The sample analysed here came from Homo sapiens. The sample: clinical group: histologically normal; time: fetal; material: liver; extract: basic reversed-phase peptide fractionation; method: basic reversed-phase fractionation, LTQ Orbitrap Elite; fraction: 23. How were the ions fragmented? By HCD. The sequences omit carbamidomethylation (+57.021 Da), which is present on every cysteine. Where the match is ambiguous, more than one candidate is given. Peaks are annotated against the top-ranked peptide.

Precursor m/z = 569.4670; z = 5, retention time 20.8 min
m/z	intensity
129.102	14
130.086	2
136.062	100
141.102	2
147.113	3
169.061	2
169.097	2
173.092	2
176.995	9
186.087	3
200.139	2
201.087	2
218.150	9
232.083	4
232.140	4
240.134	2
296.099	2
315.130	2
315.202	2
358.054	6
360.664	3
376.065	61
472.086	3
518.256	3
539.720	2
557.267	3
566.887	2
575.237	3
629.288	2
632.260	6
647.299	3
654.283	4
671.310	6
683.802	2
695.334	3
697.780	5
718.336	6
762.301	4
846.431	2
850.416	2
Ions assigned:
ion	m/z
y_1	147.11
y_2	218.15
y_6	518.26
y_7	647.30
y_8	718.34
y_9	846.43
y_14^2	695.33
b_6	557.27
b_7	671.31
y_1-H2O	129.10
y_1-NH3	130.09
y_2-H2O	200.14
y_7-H2O	629.29
b_3-NH3	240.13
b_7-NH3	654.28
Best hit: AGKEGNNPAEN(deam)GDAKTDQAQKAEGAGDAK, 85%
Modified residues: deamidation on N11 | Molecular formula: C113H183N37O49 | Calculated monoisotopic mass: 2842.2965 Da | Explained intensity: 21% | Taxon: Homo sapiens | Precursor neutral mass: 2842.299 Da | Order not fixed by the main ion series: A1-N6, P8-K15, T16-Q20, G24-D27